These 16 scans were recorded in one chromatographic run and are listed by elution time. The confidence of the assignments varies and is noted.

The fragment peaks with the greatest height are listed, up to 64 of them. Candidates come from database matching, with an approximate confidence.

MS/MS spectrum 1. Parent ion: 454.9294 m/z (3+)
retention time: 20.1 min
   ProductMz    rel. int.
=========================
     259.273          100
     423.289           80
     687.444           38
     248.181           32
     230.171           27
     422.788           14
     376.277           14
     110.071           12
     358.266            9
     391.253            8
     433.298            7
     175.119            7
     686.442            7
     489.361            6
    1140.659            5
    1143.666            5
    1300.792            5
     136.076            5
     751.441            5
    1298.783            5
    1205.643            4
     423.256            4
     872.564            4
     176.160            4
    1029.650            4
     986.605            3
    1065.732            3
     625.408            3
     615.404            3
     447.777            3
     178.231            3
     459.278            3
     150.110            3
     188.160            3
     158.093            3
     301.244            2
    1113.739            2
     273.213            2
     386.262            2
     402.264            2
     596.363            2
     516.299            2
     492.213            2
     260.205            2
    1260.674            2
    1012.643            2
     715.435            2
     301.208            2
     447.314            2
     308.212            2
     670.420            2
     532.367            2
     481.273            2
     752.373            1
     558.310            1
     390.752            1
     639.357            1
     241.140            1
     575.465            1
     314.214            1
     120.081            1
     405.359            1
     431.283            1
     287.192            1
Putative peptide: no reliable match

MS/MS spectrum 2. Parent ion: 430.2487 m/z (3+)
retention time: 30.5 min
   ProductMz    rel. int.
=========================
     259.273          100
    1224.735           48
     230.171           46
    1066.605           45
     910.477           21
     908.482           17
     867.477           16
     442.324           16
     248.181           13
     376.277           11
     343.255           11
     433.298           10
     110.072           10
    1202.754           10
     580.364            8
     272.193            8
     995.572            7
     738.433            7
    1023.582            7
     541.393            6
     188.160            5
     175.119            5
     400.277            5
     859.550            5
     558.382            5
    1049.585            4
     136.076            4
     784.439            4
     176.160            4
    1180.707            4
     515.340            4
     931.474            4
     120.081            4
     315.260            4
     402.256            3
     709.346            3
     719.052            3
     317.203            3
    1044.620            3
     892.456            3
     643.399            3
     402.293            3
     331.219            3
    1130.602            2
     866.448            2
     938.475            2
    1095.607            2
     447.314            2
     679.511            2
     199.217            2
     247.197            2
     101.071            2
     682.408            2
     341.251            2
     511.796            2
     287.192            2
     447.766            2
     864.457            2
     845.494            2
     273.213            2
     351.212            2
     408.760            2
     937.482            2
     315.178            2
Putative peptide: unknown

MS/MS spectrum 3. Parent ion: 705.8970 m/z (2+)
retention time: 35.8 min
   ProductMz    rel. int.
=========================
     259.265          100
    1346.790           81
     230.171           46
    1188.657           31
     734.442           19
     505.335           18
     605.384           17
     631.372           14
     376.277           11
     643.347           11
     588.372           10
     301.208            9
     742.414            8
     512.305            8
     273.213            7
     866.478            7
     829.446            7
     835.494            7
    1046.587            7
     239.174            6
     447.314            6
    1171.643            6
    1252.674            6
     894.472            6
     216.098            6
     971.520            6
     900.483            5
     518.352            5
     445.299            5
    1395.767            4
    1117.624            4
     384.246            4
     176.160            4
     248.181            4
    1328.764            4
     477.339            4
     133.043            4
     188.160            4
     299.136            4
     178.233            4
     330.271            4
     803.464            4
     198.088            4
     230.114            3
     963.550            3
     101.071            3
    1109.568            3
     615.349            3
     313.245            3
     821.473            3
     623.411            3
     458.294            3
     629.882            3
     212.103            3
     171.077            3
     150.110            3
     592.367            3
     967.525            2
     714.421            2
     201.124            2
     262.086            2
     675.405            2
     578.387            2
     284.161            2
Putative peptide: (+229.16)-AM(+15.99)QMVSAAK(+229.16), highly likely, 90%
Labelled peaks: 230.171 is cleaved tag, 605.384 is y4, 376.277 is y1, 643.347 is b4-64, 301.208 is b1, 742.414 is b5-64, 512.305 is b3-64, 273.213 is a1, 829.446 is b6-64, 835.494 is y6, 1046.587 is y8-64, 447.314 is y2, 971.520 is b8-64, 900.483 is b7-64, 518.352 is y3, 384.246 is b2-64, 963.550 is y7, 101.071 is immonium Q

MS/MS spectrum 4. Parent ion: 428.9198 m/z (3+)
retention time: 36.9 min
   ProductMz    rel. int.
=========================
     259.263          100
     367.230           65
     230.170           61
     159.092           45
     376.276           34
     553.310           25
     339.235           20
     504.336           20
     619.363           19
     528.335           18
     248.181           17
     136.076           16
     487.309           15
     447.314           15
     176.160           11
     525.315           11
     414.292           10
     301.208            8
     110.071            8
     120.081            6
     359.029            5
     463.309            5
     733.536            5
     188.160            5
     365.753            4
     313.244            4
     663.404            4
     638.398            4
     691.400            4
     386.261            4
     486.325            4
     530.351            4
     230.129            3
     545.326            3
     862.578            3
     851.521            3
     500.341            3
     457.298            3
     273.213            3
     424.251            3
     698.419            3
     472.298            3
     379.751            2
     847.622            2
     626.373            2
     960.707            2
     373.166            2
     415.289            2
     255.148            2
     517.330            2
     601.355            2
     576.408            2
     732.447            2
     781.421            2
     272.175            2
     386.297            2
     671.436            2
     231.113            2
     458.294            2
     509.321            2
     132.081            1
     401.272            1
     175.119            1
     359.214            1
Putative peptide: (+229.16)-AINYM(+15.99)AK(+229.16), almost certain, 99%
Labelled peaks: 230.170 is cleaved tag, 376.276 is y1, 528.335 is b3, 136.076 is immonium Y, 447.314 is y2, 414.292 is b2, 301.208 is b1, 663.404 is a4, 691.400 is b4, 530.351 is y3-64, 500.341 is a3, 273.213 is a1, 386.297 is a2

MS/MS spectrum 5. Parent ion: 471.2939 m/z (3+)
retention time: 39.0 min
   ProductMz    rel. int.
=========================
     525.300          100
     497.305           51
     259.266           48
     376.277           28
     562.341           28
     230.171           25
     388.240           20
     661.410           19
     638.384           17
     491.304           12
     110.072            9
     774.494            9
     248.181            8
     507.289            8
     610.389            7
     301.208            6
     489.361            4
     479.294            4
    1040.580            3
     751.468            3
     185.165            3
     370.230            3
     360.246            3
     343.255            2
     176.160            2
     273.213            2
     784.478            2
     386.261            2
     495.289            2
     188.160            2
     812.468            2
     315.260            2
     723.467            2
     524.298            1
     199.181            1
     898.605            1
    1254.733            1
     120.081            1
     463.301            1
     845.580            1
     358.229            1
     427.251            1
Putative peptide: (+229.16)-ASHILVADK(+229.16), almost certain, 99%
Labelled peaks: 525.300 is b3, 497.305 is a3, 376.277 is y1, 562.341 is y3, 230.171 is cleaved tag, 388.240 is b2, 661.410 is y4, 638.384 is b4, 491.304 is y2, 110.072 is immonium H, 774.494 is y5, 507.289 is b3-18, 610.389 is a4, 301.208 is b1, 751.468 is b5, 370.230 is b2-18, 360.246 is a2, 273.213 is a1, 463.301 is HILV internal

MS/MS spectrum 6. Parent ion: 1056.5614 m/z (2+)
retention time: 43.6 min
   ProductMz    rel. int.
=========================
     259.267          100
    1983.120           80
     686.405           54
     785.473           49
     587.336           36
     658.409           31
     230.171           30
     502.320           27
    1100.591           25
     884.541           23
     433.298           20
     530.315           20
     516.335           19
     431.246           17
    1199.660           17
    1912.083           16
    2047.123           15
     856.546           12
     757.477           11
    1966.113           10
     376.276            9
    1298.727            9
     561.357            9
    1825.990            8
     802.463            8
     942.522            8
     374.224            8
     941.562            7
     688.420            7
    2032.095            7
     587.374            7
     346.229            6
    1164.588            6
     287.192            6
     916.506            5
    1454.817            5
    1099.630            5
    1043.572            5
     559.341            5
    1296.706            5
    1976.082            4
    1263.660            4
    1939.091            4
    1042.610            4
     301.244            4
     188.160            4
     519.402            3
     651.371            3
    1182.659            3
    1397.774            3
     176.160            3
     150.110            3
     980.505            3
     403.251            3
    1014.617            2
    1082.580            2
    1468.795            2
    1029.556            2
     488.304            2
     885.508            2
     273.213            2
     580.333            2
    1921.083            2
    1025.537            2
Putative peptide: (+229.16)-GSGVGVVVGTGM(+15.99)NTAM(+15.99)GK(+229.16), almost certain, 99%
Labelled peaks: 686.405 is b6, 785.473 is b7, 587.336 is b5, 658.409 is a6, 230.171 is cleaved tag, 502.320 is a4, 884.541 is b8, 433.298 is y2, 530.315 is b4, 516.335 is y3-64, 431.246 is b3, 856.546 is a8, 757.477 is a7, 376.276 is y1, 802.463 is y6-64, 374.224 is b2, 941.562 is b9, 688.420 is y5-64, 587.374 is y4-64, 346.229 is a2, 1164.588 is y10-64, 287.192 is b1, 1099.630 is b11, 559.341 is a5, 1296.706 is b13-64, 1263.660 is y11-64, 1042.610 is b10, 651.371 is y4, 403.251 is a3, 1014.617 is a10, 1468.795 is b15-64, 580.333 is y3

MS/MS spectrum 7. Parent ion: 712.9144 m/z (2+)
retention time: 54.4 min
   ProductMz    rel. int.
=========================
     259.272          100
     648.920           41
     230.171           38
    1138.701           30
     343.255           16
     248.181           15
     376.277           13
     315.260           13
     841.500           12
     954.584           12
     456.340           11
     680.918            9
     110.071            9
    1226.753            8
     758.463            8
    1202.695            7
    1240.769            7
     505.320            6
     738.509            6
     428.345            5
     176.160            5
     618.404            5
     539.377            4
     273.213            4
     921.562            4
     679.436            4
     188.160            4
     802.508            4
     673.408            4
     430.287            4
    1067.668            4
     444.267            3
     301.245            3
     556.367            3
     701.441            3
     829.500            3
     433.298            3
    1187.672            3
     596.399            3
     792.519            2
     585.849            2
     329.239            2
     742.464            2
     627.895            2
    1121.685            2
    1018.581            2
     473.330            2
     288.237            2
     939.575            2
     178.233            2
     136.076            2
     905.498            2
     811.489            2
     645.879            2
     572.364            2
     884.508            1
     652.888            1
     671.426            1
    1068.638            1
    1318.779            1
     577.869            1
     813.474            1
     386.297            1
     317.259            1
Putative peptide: (+229.16)-LLM(+15.99)GM(+15.99)IEK(+229.16), about even, 50%
Labelled peaks: 230.171 is cleaved tag, 343.255 is b1, 376.277 is y1, 315.260 is a1, 456.340 is b2, 680.918 is precursor-64^2, 758.463 is y5-64, 505.320 is y2, 428.345 is a2, 618.404 is y3, 539.377 is b3-64, 701.441 is y4-64, 596.399 is b4-64, 1018.581 is y7-64, 905.498 is y6-64

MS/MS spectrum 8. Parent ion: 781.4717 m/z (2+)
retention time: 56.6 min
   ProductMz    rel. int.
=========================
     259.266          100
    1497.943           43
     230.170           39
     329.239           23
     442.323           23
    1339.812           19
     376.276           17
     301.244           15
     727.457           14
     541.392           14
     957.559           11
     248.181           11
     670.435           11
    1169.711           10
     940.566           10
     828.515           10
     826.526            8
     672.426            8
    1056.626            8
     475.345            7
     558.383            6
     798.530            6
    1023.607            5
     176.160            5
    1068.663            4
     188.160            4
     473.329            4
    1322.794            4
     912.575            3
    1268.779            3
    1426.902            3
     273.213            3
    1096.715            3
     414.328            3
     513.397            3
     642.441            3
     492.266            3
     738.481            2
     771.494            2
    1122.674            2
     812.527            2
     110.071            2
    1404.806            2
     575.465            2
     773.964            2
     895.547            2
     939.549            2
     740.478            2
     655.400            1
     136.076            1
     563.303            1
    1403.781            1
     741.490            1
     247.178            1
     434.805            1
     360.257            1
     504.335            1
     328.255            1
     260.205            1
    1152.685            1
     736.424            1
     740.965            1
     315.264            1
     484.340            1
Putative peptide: (+229.16)-VLVEGVNM(+15.99)VK(+229.16), almost certain, 99%
Labelled peaks: 230.170 is cleaved tag, 329.239 is b1, 442.323 is b2, 376.276 is y1, 301.244 is a1, 727.457 is b5, 541.392 is b3, 957.559 is y7-64, 670.435 is b4, 1169.711 is y9-64, 940.566 is b7, 828.515 is y6-64, 826.526 is b6, 672.426 is y4-64, 1056.626 is y8-64, 475.345 is y2, 558.383 is y3-64, 798.530 is a6, 1023.607 is b8-64, 912.575 is a7, 414.328 is a2, 513.397 is a3, 642.441 is a4, 771.494 is y5-64, 1122.674 is b9-64, 736.424 is y4

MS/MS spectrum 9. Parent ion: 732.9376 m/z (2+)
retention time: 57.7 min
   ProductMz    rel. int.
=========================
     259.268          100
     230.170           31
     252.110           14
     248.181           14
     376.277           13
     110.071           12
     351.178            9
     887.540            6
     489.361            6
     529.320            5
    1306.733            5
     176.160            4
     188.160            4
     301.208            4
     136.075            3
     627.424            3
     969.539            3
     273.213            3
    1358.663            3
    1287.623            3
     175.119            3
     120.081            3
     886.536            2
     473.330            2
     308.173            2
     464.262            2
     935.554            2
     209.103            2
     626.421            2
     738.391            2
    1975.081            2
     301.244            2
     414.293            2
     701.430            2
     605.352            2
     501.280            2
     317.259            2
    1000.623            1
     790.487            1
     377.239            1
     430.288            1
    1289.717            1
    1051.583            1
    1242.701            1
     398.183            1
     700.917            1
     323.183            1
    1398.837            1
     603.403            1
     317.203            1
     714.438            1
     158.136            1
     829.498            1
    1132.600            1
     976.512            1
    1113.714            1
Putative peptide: (+229.16)-AIDFYHLK(+229.16), highly likely, 85%
Labelled peaks: 230.170 is cleaved tag, 376.277 is y1, 110.071 is immonium H, 489.361 is y2, 529.320 is b3, 301.208 is b1, 136.075 is immonium Y, 273.213 is a1, 120.081 is immonium F, 626.421 is y3, 414.293 is b2, 1051.583 is y6, 976.512 is b6

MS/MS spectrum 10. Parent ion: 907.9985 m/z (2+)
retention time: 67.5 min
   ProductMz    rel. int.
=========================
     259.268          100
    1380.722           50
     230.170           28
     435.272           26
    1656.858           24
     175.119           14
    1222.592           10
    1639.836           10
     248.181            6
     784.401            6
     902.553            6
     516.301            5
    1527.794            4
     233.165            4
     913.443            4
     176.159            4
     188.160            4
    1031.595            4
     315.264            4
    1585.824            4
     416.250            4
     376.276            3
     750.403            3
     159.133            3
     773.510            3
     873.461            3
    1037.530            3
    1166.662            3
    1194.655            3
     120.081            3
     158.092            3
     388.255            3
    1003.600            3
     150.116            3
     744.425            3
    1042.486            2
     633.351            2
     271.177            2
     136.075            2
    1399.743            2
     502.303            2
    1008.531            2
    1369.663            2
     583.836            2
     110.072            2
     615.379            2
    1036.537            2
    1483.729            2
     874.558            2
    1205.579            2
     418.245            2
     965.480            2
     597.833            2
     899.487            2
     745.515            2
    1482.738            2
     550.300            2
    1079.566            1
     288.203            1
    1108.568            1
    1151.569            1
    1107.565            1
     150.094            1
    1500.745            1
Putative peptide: (+229.16)-WK(+229.16)EEYADFIR, almost certain, 99%
Labelled peaks: 1380.722 is b7, 230.170 is cleaved tag, 435.272 is y3, 175.119 is y1, 784.401 is y6, 902.553 is b3, 1527.794 is b8, 913.443 is y7, 1031.595 is b4, 416.250 is b1, 773.510 is b2, 1166.662 is a5, 1194.655 is b5, 120.081 is immonium F, 158.092 is y1-17, 388.255 is a1, 1003.600 is a4, 1042.486 is y8, 633.351 is b6^2, 271.177 is y2-17, 136.075 is immonium Y, 1399.743 is y9, 874.558 is a3, 418.245 is y3-17, 597.833 is b5^2, 899.487 is precursor-17^2, 745.515 is a2, 550.300 is y4, 288.203 is y2

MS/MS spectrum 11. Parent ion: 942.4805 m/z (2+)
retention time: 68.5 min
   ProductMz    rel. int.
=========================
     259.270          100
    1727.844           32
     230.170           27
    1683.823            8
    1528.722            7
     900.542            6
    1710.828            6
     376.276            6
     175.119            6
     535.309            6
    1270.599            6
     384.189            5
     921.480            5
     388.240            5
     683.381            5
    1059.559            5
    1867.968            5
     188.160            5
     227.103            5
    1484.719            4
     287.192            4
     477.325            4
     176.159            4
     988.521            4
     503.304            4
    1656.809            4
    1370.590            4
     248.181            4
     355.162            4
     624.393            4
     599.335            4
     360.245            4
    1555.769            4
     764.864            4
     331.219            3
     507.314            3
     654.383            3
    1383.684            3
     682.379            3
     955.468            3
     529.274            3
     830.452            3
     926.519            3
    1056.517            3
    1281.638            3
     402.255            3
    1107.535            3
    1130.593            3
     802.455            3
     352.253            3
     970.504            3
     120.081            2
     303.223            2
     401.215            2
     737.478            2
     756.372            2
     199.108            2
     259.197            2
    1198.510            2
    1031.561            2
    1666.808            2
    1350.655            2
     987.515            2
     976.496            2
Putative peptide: (+229.16)-GTFFFTGAAPEQPER, highly likely, 90%
Labelled peaks: 230.170 is cleaved tag, 175.119 is y1, 535.309 is b3, 384.189 is y3-17, 388.240 is b2, 287.192 is b1, 360.245 is a2, 507.314 is a3, 654.383 is a4, 682.379 is b4, 529.274 is y4, 120.081 is immonium F, 401.215 is y3, 259.197 is a1, 987.515 is b7

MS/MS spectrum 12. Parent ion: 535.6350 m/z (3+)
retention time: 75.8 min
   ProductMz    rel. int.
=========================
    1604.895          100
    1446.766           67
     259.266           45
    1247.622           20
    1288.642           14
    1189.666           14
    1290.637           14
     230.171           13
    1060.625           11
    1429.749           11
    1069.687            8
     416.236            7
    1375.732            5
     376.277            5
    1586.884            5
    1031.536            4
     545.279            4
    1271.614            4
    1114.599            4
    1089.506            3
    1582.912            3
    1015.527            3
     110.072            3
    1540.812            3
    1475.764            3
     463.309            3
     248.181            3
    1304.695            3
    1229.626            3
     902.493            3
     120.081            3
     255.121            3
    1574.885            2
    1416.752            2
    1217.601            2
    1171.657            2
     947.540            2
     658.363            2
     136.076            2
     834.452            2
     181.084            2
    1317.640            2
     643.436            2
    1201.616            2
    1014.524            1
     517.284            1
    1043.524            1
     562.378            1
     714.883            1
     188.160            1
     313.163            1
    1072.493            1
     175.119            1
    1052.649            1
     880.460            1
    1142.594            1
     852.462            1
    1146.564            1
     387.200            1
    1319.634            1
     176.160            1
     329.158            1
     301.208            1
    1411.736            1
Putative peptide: (+229.16)-ADEEVLTNQK(+229.16), less likely, 30%
Labelled peaks: 1604.895 is precursor, 1189.666 is y8, 230.171 is cleaved tag, 1060.625 is y7, 416.236 is b2, 376.277 is y1, 545.279 is b3, 1304.695 is y9, 1229.626 is b9, 1171.657 is y8-18, 517.284 is a3, 301.208 is b1

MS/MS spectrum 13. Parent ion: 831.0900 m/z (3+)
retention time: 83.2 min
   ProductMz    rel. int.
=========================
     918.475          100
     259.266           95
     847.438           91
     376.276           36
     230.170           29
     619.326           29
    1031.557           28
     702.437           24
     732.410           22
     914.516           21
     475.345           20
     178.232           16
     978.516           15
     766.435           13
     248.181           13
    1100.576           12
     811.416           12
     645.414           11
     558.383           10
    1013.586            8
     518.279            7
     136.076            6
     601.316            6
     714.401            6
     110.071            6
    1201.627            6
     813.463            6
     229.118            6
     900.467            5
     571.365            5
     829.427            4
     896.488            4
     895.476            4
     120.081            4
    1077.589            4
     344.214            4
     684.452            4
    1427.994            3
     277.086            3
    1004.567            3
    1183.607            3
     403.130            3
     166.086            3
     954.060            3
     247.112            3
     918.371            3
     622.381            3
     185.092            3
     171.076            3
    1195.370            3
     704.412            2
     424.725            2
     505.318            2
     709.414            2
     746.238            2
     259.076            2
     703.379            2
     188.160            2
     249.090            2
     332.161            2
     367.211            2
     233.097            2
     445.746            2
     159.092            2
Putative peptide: (+229.16)-NSSTIDALSTMVM(+15.99)EGSM(+15.99)VK(+229.16), more likely than not, 65% / (+229.16)-NSSTIDALSTM(+15.99)VMEGSM(+15.99)VK(+229.16), less likely, 30%
Labelled peaks (top candidate): 918.475 is b7, 847.438 is b6, 376.276 is y1, 230.170 is cleaved tag, 619.326 is b4, 1031.557 is b8, 702.437 is y5-64, 732.410 is b5, 475.345 is y2, 978.516 is y7-64, 766.435 is y5, 1100.576 is b9-18, 645.414 is y4-64, 558.383 is y3-64, 518.279 is b3, 601.316 is b4-18, 714.401 is b5-18, 1201.627 is b10-18, 229.118 is ID internal, 900.467 is b7-18, 829.427 is b6-18, 895.476 is y6, 1077.589 is y8-64, 344.214 is b1, 277.086 is M(+15.99)E internal, 247.112 is VM(+15.99) internal, 622.381 is y3, 704.412 is a5, 709.414 is y4, 259.076 is M(+15.99)E-18 internal, 249.090 is M(+15.99)E-28 internal, 233.097 is TM internal

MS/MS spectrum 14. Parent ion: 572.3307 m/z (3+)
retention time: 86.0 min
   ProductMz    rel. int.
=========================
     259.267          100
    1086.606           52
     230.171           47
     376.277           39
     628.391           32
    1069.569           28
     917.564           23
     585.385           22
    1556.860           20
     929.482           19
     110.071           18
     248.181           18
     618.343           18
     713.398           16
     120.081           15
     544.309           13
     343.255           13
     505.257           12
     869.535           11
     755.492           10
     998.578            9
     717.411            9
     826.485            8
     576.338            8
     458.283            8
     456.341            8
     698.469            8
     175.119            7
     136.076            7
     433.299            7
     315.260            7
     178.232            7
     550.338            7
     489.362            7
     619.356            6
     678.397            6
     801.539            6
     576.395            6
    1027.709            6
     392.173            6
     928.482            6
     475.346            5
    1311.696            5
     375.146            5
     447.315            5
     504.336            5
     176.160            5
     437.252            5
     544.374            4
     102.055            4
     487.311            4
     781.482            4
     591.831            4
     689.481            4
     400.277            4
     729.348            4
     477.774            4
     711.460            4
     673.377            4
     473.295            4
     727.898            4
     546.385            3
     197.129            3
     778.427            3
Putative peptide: (+229.16)-LLELGNEVIIC(+57.02)GR, about even, 60% / (+229.16)-LLEIGNEVIIC(+57.02)GR, less likely, 35%
Labelled peaks (top candidate): 230.171 is cleaved tag, 585.385 is b3, 618.343 is y5, 343.255 is b1, 505.257 is y4, 869.535 is b6, 755.492 is b5, 998.578 is b7, 717.411 is y6, 456.341 is b2, 698.469 is b4, 175.119 is y1, 315.260 is a1, 392.173 is y3, 375.146 is y3-17, 102.055 is immonium E

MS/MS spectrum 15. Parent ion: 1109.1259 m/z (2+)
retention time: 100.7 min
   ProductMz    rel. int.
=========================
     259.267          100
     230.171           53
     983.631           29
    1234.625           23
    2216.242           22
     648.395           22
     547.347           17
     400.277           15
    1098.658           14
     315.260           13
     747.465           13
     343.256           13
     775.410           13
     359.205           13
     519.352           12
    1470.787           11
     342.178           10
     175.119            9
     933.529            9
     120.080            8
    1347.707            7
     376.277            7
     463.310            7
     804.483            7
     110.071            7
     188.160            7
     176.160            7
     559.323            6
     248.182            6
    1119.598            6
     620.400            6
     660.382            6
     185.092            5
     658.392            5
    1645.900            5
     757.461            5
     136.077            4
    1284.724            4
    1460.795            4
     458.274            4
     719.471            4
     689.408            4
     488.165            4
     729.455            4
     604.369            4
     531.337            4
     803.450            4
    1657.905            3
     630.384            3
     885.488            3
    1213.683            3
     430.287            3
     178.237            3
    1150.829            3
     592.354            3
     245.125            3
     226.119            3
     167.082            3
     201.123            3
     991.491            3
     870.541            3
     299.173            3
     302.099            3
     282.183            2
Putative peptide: (+229.16)-LGFTVGEADDLLVVTVPSR, highly likely, 90%
Labelled peaks: 230.171 is cleaved tag, 983.631 is y9, 1234.625 is b10, 648.395 is b4, 547.347 is b3, 400.277 is b2, 1098.658 is y10, 315.260 is a1, 747.465 is b5, 343.256 is b1, 359.205 is y3, 519.352 is a3, 1470.787 is y14, 342.178 is y3-17, 175.119 is y1, 933.529 is b7, 120.080 is immonium F, 1347.707 is b11, 804.483 is b6, 559.323 is y5, 1119.598 is b9, 620.400 is a4, 185.092 is PS internal, 658.392 is y6, 757.461 is y7, 1284.724 is y12, 1460.795 is b12, 458.274 is y4, 719.471 is a5, 729.455 is b5-18, 630.384 is b4-18, 1213.683 is y11, 245.125 is y2-17, 167.082 is PS-18 internal, 201.123 is TV internal, 870.541 is y8, 302.099 is ADD internal

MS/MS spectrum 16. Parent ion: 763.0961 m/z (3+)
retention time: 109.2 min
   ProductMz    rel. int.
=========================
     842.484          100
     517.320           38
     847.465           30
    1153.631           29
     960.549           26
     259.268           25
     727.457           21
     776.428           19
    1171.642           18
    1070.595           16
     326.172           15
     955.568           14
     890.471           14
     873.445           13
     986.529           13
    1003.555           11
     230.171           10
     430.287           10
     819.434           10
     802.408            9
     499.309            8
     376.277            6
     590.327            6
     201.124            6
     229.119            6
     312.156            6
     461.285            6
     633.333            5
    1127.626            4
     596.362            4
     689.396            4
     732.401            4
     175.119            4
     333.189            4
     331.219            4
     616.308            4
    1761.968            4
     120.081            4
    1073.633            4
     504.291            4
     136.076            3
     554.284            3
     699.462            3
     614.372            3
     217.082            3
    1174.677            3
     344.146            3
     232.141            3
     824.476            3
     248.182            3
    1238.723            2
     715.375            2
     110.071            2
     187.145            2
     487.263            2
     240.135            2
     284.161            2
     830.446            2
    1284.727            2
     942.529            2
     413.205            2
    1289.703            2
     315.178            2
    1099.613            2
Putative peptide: not identified

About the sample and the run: Organism of origin: Bacillus subtilis PY79. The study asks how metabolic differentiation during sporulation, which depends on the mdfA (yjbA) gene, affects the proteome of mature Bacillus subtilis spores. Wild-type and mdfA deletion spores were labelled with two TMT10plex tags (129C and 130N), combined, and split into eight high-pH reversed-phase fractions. Sample details: strain: PY79; material: mature spores; extract: high pH reversed-phase peptide fraction; fraction: 5. Proteolysis was carried out with trypsin. Tandem mass spectra were obtained on Orbitrap Fusion.